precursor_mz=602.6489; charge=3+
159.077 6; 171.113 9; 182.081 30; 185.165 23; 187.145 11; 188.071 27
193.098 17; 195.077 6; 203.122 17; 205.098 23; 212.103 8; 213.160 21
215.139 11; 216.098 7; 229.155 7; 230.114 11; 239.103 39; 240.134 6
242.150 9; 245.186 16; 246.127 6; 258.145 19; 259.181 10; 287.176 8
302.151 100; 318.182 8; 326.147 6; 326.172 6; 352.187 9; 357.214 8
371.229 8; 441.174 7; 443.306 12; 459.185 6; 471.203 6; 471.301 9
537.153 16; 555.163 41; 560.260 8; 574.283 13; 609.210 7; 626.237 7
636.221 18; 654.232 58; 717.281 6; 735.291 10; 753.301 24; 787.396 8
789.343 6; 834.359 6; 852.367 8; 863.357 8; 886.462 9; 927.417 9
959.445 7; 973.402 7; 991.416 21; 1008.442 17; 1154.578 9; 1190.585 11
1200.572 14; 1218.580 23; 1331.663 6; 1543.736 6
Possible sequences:
1. AGTNDM[Oxidation]KEQKVIETLL, probability 99%
Elemental formula: C76H132N20O28S; Precursor error: +0.4 ppm; Share of listed intensity explained: 20%; Backbone bonds with an ion: 8 of 15; Protein's organism: Caenorhabditis elegans
Peak identities:
  245.186 y2
  230.114 b3
  459.185 b5
  863.357 b8
  991.416 b9
  560.260 b10++
  1218.580 b11
  1331.663 b12
  212.103 b3-H2O
  326.147 b4-H2O
  441.174 b5-H2O
  717.281 b7-NH3
  927.417 b9-CH4SO
  973.402 b9-H2O
  1154.578 b11-CH4SO
  1200.572 b11-H2O
  1543.736 b14-H2O
  1190.585 a11

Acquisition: The sample material stems from Caenorhabditis elegans. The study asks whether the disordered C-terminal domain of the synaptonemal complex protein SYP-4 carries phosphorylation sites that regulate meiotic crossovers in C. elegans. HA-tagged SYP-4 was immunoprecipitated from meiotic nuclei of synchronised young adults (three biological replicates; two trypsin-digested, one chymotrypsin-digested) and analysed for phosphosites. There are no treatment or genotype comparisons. The protease used was chymotrypsin.